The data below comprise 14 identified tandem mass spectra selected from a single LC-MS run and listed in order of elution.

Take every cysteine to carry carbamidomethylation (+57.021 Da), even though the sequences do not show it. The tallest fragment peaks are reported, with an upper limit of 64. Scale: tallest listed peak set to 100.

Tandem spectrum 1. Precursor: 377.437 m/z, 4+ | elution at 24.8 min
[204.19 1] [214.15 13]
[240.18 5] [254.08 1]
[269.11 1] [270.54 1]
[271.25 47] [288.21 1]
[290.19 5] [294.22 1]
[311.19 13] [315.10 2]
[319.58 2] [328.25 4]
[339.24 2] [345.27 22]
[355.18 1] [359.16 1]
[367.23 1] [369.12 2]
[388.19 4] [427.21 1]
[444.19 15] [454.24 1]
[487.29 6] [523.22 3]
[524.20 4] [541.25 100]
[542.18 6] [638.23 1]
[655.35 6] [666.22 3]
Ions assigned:
ion	m/z
b4^2+	214.15
b5-H2O	524.20
y9^2+	541.25
Assignment: HMGTDYKVEIEGK - 0.98
Neutral mass: 1505.719 Da

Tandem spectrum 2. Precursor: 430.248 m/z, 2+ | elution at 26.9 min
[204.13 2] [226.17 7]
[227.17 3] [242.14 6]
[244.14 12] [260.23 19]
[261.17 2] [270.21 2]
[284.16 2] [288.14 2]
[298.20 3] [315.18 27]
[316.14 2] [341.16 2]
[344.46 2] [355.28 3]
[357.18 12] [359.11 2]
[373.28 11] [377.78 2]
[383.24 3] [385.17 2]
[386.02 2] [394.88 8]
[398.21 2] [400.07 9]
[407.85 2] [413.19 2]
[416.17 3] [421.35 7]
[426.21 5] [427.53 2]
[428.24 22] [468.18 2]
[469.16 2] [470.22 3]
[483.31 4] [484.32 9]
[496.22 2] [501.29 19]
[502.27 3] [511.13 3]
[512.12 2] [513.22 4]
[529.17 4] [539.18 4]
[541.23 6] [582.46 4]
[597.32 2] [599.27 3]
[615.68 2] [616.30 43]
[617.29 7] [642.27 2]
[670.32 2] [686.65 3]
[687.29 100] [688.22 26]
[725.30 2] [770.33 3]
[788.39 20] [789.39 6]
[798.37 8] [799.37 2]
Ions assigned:
ion	m/z
b3-H2O	226.17
y2-H2O	242.14
b3	244.14
y2	260.23
y3-H2O	355.28
y3	373.28
precursor-H2O^2+	421.35
b5-NH3	470.22
y4-H2O	483.31
y4-NH3	484.32
y4	501.29
y4 isotope	502.27
y5-NH3	599.27
y5	616.30
y5 isotope	617.29
y6	687.29
y6 isotope	688.22
y7-H2O	770.33
y7	788.39
y7 isotope	789.39
Assignment: ATADQLLK - 0.99
Neutral mass: 858.481 Da

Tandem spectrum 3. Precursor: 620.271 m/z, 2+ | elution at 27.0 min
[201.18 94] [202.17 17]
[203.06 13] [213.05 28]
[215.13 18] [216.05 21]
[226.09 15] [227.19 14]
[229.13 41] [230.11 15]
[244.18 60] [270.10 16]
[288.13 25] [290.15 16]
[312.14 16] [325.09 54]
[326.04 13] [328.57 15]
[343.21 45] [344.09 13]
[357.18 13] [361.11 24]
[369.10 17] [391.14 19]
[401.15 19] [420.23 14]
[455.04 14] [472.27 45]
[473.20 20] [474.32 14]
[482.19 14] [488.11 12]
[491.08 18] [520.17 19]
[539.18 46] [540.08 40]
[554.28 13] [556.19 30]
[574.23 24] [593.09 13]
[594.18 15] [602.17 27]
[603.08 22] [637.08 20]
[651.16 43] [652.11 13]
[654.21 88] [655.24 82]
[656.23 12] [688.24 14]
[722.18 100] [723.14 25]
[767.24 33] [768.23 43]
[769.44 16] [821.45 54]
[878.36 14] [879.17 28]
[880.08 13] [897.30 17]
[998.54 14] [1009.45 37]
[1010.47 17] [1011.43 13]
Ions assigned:
ion	m/z
b2-H2O	213.05
b3-H2O	270.10
b3	288.13
y2	290.15
y3 or a4	391.14
b4-H2O	401.15
y4	520.17
y10^2+	556.19
y5	651.16
y5 isotope	652.11
y6	722.18
y6 isotope	723.14
y7	821.45
y9	1009.45
y9 isotope	1010.47
Assignment: ETGMVAMETDR - 0.99
Neutral mass: 1238.527 Da

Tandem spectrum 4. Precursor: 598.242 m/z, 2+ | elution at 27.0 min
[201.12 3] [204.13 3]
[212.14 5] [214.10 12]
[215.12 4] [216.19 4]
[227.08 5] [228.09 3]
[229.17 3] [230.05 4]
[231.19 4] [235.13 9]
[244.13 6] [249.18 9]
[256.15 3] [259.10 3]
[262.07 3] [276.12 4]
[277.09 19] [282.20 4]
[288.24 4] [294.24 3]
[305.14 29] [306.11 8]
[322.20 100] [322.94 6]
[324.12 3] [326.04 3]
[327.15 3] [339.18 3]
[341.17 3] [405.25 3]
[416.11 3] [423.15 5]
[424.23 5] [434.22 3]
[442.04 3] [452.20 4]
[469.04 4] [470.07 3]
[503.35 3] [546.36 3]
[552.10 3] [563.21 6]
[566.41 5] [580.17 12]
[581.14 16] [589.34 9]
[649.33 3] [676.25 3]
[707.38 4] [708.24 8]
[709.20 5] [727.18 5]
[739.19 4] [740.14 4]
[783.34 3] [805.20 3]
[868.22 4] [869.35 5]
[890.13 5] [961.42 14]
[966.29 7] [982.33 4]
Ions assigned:
ion	m/z
b2	235.13
b5-H2O or y4-H2O	580.17
y4-NH3	581.14
precursor-H2O^2+	589.34
y7	961.42
Assignment: SM(ox)AYEEYMR - 0.99
Neutral mass: 1194.469 Da

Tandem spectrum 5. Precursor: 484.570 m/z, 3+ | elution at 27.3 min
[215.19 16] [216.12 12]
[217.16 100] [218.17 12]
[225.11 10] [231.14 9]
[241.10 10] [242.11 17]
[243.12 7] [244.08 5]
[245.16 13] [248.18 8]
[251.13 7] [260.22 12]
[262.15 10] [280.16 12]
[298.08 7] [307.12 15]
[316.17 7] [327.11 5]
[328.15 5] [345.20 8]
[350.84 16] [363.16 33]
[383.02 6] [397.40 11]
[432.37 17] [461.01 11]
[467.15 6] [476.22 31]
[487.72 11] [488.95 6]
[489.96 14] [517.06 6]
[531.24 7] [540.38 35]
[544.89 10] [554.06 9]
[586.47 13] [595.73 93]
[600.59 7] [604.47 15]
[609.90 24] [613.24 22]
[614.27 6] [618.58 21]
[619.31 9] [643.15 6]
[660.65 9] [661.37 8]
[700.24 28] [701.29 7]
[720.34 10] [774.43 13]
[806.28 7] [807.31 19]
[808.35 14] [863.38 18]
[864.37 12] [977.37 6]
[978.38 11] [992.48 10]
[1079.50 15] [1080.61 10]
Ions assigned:
ion	m/z
a2	217.16
b2	245.16
y2	262.15
y5^2+	307.12
y6^2+	350.84
y3	363.16
y7^2+	432.37
y4	476.22
y8-H2O^2+	487.72
y9-H2O^2+	531.24
y9^2+	540.38
b10^2+	595.73
y10^2+	604.47
y5	613.24
y5 isotope	614.27
y11^2+	660.65
y6	700.24
y6 isotope	701.29
y7	863.38
y7 isotope	864.37
y8	992.48
y9	1079.50
y9 isotope	1080.61
Assignment: MLQSEYSHLTSR - 0.99
Neutral mass: 1450.688 Da

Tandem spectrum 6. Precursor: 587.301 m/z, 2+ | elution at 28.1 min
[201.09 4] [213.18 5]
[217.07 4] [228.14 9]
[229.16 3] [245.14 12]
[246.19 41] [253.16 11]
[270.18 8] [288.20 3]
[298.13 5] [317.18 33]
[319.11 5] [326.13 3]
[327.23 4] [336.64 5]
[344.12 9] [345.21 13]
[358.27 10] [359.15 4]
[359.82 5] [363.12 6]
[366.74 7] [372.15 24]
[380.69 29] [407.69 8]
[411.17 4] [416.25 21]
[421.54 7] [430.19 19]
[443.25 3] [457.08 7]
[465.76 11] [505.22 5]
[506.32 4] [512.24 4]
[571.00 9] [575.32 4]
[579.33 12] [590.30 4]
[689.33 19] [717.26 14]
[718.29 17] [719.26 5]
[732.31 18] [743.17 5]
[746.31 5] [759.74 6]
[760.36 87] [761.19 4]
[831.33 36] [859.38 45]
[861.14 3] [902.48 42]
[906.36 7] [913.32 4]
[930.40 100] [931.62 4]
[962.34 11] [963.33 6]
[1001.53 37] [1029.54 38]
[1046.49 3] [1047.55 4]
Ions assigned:
ion	m/z
a2	217.07
b2	245.14
b3-H2O	326.13
b3	344.12
b4	457.08
y8^2+	465.76
y4	505.22
y6	717.26
Assignment: EDVLPDAMRK - 0.90
Neutral mass: 1172.587 Da

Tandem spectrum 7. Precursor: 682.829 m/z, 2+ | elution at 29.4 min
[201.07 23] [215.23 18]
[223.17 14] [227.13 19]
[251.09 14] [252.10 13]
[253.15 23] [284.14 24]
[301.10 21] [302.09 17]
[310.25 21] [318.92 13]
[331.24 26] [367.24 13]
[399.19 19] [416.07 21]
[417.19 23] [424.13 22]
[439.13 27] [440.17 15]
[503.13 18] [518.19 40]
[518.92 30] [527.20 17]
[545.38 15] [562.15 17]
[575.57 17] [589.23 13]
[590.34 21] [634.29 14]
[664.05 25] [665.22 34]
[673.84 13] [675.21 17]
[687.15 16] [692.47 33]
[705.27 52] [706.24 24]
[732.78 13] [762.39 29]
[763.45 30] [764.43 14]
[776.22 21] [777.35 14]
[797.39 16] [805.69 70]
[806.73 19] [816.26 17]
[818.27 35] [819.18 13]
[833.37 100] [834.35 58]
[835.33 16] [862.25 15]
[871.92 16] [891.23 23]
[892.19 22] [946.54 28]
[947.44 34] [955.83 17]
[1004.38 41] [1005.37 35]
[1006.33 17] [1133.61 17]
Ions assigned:
ion	m/z
b2	215.23
y2	331.24
b4-H2O	399.19
b4	417.19
y8^2+	518.19
y4	589.23
precursor-H2O^2+	673.84
b7	776.22
Assignment: TLDSIMDEERR - 0.90
Neutral mass: 1363.643 Da

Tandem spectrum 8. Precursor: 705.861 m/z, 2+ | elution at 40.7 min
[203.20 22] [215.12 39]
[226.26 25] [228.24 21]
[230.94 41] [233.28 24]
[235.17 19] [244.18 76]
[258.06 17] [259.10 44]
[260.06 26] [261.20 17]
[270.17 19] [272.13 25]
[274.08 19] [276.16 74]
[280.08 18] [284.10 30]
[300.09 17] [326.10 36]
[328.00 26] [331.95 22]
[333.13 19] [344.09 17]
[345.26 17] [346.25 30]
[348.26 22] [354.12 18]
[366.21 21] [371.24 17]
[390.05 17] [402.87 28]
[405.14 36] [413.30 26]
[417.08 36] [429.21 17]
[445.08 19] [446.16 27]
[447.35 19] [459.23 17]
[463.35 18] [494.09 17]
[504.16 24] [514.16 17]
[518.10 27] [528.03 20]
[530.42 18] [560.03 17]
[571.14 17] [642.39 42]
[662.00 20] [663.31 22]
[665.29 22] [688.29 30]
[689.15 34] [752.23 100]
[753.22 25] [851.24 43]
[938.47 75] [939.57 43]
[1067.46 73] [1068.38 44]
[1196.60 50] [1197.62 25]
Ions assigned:
ion	m/z
b2	215.12
y2-H2O	258.06
y2	276.16
b3-H2O	326.10
b3	344.09
y3	405.14
a4	445.08
y4	518.10
b5	560.03
y5	665.29
y6	752.23
y6 isotope	753.22
y7	851.24
y8	938.47
y8 isotope	939.57
y9	1067.46
y9 isotope	1068.38
y10	1196.60
y10 isotope	1197.62
Assignment: LTEESVSFLETR - 0.99
Neutral mass: 1409.707 Da

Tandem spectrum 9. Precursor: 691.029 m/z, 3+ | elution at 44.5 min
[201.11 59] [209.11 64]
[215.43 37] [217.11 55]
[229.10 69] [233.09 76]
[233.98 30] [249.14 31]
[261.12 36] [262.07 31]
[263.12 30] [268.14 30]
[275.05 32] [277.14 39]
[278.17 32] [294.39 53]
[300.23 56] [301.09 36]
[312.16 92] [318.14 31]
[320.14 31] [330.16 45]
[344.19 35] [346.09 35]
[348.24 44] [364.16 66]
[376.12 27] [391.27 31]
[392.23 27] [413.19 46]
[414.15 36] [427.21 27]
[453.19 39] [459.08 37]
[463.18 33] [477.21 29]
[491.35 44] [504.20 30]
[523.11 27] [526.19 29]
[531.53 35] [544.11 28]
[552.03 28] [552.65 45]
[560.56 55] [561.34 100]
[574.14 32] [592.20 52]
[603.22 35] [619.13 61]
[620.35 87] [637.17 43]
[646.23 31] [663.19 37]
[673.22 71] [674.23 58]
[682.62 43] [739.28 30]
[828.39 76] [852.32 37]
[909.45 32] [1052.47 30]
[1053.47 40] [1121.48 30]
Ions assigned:
ion	m/z
b2	217.11
b3	330.16
y7^2+	427.21
b10-H2O^2+	552.03
y6	739.28
y14^2+	828.39
y7	852.32
y9	1052.47
Assignment: DTLSPYENVTVIHQDVLK - 0.90
Neutral mass: 2070.065 Da

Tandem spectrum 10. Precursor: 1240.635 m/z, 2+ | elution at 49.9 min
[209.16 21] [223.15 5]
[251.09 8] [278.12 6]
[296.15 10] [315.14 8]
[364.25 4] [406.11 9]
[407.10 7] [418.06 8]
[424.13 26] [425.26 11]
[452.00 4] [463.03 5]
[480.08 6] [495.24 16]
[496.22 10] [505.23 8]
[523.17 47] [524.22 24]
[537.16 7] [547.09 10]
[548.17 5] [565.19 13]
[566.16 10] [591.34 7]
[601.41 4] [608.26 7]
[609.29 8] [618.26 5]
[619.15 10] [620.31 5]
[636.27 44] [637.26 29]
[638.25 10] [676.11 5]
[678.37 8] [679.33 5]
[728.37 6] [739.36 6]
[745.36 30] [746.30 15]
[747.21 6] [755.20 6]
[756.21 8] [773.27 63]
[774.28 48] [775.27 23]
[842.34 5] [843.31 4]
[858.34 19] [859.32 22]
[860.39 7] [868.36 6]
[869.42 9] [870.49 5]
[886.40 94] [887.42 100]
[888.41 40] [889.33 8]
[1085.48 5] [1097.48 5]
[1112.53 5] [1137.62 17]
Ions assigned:
ion	m/z
b2	209.16
b3-H2O	278.12
b3	296.15
b4-H2O	406.11
y3	418.06
b4	424.13
a5	495.24
b5-H2O	505.23
b5	523.17
y4	547.09
a6	608.26
b6-H2O	618.26
b6-NH3	619.15
b6-NH3 isotope	620.31
b6	636.27
y5	676.11
a7	745.36
b7-H2O	755.20
b7-NH3	756.21
b7	773.27
a8	858.34
b8-H2O	868.36
b8-NH3	869.42
b8-NH3 isotope	870.49
b8	886.40
Assignment: AHSQVLHLPLYPSFTLEEQDR - 0.98
Neutral mass: 2479.255 Da

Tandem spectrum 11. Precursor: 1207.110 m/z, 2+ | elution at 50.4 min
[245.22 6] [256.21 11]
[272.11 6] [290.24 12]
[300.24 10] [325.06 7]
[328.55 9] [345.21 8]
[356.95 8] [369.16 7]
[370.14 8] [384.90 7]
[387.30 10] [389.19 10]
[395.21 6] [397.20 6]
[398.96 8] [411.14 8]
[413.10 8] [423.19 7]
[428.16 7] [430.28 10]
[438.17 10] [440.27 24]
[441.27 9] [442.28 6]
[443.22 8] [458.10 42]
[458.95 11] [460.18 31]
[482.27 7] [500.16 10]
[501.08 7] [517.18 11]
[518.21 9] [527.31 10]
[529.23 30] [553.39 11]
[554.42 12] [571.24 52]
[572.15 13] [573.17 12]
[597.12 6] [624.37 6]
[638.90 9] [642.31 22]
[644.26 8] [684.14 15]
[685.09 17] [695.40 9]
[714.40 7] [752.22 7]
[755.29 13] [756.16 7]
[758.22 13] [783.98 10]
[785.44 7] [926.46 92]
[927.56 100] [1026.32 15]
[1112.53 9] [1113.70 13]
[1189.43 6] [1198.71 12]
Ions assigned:
ion	m/z
y2	290.24
b3	300.24
b4-H2O	369.16
b4-NH3	370.14
b4	387.30
y3	389.19
a5	430.28
b5-H2O	440.27
b5-H2O isotope	441.27
y4-NH3	443.22
b5	458.10
b5 isotope	458.95
y4	460.18
b6-H2O	553.39
b6	571.24
b6 isotope	572.15
y6	644.26
b7	684.14
b8	755.29
b8 isotope	756.16
y8	758.22
y16-H2O^2+	785.44
y10	926.46
y12	1112.53
Assignment: ALDSAIIAAADECSVPAGGALAVDR - 0.99
Neutral mass: 2412.205 Da

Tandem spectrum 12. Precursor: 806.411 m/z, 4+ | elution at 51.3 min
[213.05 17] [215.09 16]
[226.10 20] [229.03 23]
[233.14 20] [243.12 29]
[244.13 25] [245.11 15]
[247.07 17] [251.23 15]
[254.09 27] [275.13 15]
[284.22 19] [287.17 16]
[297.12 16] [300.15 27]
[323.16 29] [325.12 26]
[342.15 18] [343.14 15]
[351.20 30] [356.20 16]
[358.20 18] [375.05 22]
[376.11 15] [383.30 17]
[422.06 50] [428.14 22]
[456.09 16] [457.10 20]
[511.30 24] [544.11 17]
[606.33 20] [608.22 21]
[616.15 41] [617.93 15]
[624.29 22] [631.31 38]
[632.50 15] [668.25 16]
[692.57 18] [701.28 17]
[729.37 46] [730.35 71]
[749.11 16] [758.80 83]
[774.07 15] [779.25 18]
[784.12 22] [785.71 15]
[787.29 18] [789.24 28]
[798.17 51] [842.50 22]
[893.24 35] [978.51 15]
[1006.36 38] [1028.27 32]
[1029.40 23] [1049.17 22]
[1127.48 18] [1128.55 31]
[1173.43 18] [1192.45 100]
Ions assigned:
ion	m/z
y3	375.05
b7^2+	422.06
b8^2+	457.10
b5	616.15
b6	729.37
y14^2+	789.24
b7	842.50
b9	1028.27
b9 isotope	1029.40
b10	1127.48
y11	1173.43
Assignment: RIFAQLIADVDDGSGSFEKPDSVVEATVEK - 0.90
Neutral mass: 3221.615 Da

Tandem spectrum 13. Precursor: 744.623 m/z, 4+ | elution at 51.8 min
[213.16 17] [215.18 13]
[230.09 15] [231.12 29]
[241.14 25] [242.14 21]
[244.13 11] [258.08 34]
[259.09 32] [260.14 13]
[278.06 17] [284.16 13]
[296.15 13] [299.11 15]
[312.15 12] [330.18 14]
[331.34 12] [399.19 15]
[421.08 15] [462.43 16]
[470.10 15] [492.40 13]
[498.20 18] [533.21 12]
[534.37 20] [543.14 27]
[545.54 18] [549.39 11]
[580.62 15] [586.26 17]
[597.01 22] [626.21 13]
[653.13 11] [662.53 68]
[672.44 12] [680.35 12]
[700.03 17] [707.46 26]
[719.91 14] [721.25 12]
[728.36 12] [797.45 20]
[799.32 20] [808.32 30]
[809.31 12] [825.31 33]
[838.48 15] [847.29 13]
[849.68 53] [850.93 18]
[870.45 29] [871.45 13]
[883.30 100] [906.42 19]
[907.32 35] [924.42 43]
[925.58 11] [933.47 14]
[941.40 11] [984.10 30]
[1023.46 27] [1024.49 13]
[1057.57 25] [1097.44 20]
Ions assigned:
ion	m/z
a2	231.12
y2	278.06
b3-H2O	312.15
b3	330.18
y5	533.21
y13^2+	672.44
y7	721.25
y8	808.32
y8 isotope	809.31
y17^2+	849.68
y9	907.32
Assignment: EEAPCYISSLKPSIGHGELVSGMAALMK - 0.99
Neutral mass: 2974.463 Da

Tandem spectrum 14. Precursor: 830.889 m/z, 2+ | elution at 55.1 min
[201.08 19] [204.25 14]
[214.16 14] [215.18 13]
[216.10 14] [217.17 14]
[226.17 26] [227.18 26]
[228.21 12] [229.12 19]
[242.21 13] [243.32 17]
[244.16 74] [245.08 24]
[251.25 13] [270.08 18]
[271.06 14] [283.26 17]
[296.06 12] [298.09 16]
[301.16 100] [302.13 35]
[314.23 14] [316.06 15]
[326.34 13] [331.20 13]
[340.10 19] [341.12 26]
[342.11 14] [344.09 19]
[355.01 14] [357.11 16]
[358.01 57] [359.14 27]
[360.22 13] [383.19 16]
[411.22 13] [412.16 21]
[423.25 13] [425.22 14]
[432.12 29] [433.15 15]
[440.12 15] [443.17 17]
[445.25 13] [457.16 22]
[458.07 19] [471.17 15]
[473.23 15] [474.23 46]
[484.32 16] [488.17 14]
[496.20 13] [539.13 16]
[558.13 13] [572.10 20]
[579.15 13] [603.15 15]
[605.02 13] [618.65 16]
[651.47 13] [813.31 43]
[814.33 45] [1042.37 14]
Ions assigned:
ion	m/z
a2	216.10
b2	244.16
y3	301.16
b3-H2O	340.10
b3-NH3	341.12
b3	358.01
y4	432.12
b4-NH3	440.12
b4	457.16
y5	579.15
b5-NH3	603.15
y7	813.31
Assignment: NENVYDLSFFMPGK - 0.99
Neutral mass: 1659.763 Da

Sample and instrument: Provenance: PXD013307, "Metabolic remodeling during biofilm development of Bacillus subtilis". This sample is of Bacillus subtilis subsp. subtilis NCIB 3610 = ATCC 6051 = DSM 10 origin. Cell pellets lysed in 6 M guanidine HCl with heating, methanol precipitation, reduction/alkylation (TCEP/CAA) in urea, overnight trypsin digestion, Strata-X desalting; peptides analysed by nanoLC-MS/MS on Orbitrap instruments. Sample details: strain: NCIB 3610; material: pellicle biofilm cells; time: 32 h. The peptides come from proteins digested with trypsin. Fragment ions were generated by HCD. Fragment m/z values are accurate only to about 0.5.